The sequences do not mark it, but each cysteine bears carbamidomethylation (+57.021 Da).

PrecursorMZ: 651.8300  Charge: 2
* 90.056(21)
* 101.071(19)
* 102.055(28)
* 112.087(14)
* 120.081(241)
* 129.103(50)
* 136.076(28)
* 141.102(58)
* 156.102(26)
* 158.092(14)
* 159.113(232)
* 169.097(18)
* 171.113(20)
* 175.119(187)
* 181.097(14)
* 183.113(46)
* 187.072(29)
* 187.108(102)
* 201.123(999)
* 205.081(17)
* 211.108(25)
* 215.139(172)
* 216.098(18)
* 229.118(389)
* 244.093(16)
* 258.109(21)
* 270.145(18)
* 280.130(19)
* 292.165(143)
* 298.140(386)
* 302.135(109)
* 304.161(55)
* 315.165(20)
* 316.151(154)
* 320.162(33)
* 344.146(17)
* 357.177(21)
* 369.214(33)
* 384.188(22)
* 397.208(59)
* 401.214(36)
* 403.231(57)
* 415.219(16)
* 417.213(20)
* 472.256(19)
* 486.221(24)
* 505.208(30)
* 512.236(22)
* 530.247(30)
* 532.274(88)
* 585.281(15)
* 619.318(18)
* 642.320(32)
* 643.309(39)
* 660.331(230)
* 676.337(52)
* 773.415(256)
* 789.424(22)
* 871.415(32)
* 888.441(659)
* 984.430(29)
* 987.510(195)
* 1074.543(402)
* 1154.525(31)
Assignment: DLSVDIQEVER (99%)
Calculated mass: 1301.6463 Da
Bond coverage: 9 of 10
From protein: TonB-dependent receptor (MXAN_0518, Q1DEY6)
Position in protein: 435-445
Protein's organism: Myxococcus xanthus
Order taken from the database: D1-L2
Assignments:
175.119 y1 +R
304.161 y2 +E
403.231 y3 +V
532.274 y4 +E
660.331 y5 +Q
773.415 y6 +I
888.441 y7 +D
987.510 y8 +V
1074.543 y9 +S
229.118 b2 +DL
316.151 b3 +S
415.219 b4 +V
530.247 b5 +D
158.092 y1-NH3
642.320 y5-H2O
871.415 y7-NH3
211.108 b2-H2O
298.140 b3-H2O
397.208 b4-H2O
512.236 b5-H2O
201.123 a2
159.113 internal SV-CO
169.097 internal SV-H2O
187.108 internal SV
258.109 internal QE
302.135 internal SVD
357.177 internal DIQ
486.221 internal DIQE
101.071 Imm-Q
102.055 Imm-E
112.087 Imm-R-NH3

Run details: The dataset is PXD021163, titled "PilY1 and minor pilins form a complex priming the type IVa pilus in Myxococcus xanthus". Derived from Myxococcus xanthus DK 1622. Sample details: strain: DK1622 derivative. The protease here was trypsin. The instrument used was Q Exactive.